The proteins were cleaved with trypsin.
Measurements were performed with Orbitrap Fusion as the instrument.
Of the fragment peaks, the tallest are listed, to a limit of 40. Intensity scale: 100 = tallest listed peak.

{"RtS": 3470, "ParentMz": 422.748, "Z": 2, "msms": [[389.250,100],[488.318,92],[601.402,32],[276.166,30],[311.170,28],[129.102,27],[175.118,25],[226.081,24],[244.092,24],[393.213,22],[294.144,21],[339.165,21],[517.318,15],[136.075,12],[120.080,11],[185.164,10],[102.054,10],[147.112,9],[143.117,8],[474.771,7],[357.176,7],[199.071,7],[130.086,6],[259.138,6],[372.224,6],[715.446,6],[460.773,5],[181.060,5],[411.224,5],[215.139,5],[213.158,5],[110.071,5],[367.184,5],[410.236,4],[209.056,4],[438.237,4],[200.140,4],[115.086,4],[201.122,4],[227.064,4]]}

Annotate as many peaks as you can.
- y1, 175.118
- y2, 276.166
- y3, 389.250
- y4, 488.318
- y5, 601.402
- y6, 715.446
- b2, 244.092
- b3, 357.176
- y2-NH3, 259.138
- y3-NH3, 372.224
- b2-H2O, 226.081
- b2-NH3, 227.064
- b3-H2O, 339.165
- b4-H2O, 438.237
- a1, 102.054
- int. IV-CO, 185.164
- int. IV, 213.158
- int. LT, 215.139

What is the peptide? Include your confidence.
ENIVLTR
ID confidence: confident
Not ruled out: -